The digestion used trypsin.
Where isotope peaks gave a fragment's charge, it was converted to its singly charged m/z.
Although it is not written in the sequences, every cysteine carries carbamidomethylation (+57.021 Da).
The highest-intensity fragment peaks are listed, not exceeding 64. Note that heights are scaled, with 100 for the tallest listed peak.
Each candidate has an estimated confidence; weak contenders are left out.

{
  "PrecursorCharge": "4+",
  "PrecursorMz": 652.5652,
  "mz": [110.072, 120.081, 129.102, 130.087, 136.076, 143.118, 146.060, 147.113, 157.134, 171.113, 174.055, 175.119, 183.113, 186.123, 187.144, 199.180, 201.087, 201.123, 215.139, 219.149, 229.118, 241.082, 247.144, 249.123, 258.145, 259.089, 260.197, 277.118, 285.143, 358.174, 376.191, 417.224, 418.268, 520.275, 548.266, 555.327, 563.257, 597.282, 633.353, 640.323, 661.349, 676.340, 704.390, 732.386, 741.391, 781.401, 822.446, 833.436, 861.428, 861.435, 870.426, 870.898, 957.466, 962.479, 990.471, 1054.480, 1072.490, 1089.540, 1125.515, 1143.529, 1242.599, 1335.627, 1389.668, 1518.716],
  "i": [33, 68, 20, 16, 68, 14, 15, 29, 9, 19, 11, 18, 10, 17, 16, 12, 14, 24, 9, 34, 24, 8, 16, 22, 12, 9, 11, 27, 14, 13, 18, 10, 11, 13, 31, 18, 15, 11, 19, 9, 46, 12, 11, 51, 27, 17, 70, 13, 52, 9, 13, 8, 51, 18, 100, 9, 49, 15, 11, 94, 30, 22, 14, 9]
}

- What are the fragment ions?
  110.072: H immonium, 120.081: F immonium, 129.102: y1-H2O, 130.087: y1-NH3, 136.076: Y immonium, 143.118: VA-CO internal, 147.113: y1, 171.113: VA internal, 187.144: TL-CO internal, 201.087: AE internal, 201.123: y4-NH3++, 215.139: TL internal, 219.149: FV-CO internal, 229.118: EV internal, 247.144: FV internal, 249.123: EF-CO internal, 260.197: y2, 277.118: EF internal, 417.224: b3, 418.268: y4, 548.266: b4, 555.327: y5, 563.257: y11-H2O++, 633.353: a5, 661.349: b5, 704.390: a6, 732.386: b6, 741.391: y7, 833.436: a7, 861.428: b7, 870.426: y8, 957.466: y9, 962.479: a8, 990.471: b8, 1054.480: y10-H2O, 1072.490: y10, 1089.540: b9, 1125.515: y11-H2O, 1143.529: y11, 1242.599: y12, 1389.668: y13, 1518.716: y14

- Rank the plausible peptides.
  {"RPYMLAEEVEFVADSEGEHGTLK": "99%"}

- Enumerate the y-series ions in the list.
  y1, y2, y4, y5, y7, y8, y9, y10, y11, y12, y13 and y14.

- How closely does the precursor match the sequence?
  Theory gives m/z 652.5653; the error is then -0.2 ppm.

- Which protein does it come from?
  Pre-rRNA-processing protein TSR1 homolog (LOC118262148, A0A9R0E2N4, Spodoptera frugiperda), residues 249 to 271.